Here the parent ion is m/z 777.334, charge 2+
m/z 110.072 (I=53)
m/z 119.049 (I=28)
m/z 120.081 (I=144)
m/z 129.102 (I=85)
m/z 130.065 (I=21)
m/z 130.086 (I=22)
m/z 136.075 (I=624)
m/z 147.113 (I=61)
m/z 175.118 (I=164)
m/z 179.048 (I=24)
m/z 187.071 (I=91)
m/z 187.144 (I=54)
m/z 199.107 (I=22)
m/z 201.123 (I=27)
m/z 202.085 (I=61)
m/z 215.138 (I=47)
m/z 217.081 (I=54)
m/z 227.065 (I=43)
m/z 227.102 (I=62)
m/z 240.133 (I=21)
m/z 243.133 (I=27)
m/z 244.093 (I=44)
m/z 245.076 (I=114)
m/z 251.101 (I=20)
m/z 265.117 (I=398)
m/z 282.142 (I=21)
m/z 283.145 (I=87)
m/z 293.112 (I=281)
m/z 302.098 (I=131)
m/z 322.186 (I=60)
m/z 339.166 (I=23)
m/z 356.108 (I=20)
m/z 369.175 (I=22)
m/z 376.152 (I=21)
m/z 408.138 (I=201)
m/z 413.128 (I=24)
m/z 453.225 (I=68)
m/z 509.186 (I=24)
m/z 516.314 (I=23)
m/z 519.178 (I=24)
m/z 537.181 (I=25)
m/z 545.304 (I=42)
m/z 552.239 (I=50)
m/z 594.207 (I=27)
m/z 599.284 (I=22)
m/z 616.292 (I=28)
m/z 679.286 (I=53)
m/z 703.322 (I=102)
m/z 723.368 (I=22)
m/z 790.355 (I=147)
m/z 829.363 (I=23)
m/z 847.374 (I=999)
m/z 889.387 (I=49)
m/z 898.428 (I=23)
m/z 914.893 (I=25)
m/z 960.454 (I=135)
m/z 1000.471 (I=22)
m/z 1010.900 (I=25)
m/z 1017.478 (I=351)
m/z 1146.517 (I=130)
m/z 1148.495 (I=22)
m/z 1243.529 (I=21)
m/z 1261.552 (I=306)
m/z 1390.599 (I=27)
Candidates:
1) YEDEGIGSSYMFR [near certain, 99%]
Monoisotopic mass: 1552.6504 Da | Share of listed intensity explained: 79% | Backbone bonds with an ion: 12 of 12 | Precursor neutral mass: 1552.653 Da | Order not shown by the fragments: none
Fragment assignments:
| m/z | ion |
|---|---|
| 120.081 | immonium F |
| 136.075 | immonium Y |
| 175.118 | y1+ |
| 187.071 | int EG |
| 217.081 | int ED-CO |
| 227.065 | int ED-H2O |
| 245.076 | int ED |
| 251.101 | int SY |
| 265.117 | a2+ |
| 293.112 | b2+ |
| 302.098 | int DEG |
| 322.186 | y2+ |
| 408.138 | b3+ |
| 453.225 | y3+ |
| 509.186 | a4+ |
| 537.181 | b4+ |
| 594.207 | b5+ |
| 616.292 | y4+ |
| 703.322 | y5+ |
| 790.355 | y6+ |
| 829.363 | y7-H2O+ |
| 847.374 | y7+ |
| 960.454 | y8+ |
| 1017.478 | y9+ |
| 1146.517 | y10+ |
| 1243.529 | y11-H2O+ |
| 1261.552 | y11+ |
| 1390.599 | y12+ |

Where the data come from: Source organism: Homo sapiens. Conditions of this sample: strain: K562; treatment: none (nuclear proteome); extract: nuclear extract, FASP digest; method: label-free, SAX fractionation; fraction: SAX pH 3. The proteins were cleaved with trypsin. Peptide fragmentation: HCD.